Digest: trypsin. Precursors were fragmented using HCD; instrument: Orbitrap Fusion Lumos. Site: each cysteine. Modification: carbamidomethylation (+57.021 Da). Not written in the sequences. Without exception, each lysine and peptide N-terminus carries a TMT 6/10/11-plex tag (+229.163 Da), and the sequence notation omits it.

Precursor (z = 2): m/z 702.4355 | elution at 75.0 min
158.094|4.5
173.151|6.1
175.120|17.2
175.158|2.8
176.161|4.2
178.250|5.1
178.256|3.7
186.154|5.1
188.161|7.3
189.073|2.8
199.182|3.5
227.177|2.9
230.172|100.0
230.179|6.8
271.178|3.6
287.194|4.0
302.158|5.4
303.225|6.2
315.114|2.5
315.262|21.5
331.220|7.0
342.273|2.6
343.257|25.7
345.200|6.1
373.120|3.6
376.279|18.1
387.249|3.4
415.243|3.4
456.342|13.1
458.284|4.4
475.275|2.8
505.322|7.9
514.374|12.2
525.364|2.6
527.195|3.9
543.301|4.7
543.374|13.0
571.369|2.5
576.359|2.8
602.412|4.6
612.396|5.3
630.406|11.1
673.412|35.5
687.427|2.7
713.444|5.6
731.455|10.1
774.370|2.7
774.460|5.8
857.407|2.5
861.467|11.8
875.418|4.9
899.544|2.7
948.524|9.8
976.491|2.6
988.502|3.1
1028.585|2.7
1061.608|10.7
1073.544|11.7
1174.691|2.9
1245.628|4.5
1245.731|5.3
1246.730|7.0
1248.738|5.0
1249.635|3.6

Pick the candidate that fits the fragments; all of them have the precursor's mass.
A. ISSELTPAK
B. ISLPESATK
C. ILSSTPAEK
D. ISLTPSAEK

C
Ion matches (b and y): 4 for A, 5 for B, 14 for C and 8 for D.

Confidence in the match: 99%
Annotated peaks:
- 230.172: cleaved tag
- 673.412: y4+
- 343.257: b1+
- 315.262: a1+
- 376.279: y1+
- 456.342: b2+
- 543.374: b3+
- 630.406: b4+
- 1061.608: y8+
- 731.455: b5+
- 948.524: y7+
- 505.322: y2+
- 774.460: y5+
- 713.444: b5-H2O+
- 612.396: b4-H2O+
- 602.412: a4+
- 576.359: y3+
- 1028.585: b8+
- 899.544: b7+
- 525.364: b3-H2O+